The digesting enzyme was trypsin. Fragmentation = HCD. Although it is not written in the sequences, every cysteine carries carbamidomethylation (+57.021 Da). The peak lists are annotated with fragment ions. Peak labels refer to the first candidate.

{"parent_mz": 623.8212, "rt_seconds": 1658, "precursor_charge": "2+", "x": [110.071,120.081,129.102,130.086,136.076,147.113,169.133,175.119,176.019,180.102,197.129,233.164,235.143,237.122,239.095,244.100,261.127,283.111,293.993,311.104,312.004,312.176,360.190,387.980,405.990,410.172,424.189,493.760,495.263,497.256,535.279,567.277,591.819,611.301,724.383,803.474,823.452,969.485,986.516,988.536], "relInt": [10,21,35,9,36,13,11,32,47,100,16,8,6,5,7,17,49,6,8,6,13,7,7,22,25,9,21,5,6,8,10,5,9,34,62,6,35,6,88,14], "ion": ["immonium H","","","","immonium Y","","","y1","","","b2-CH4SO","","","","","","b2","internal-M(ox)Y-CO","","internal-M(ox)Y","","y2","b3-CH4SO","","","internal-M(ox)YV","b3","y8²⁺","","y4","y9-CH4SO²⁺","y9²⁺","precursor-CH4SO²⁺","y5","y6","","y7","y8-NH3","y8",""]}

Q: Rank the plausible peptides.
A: LM(ox)YVINNAHR
Confidence: 99%

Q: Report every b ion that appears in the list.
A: b2 and b3.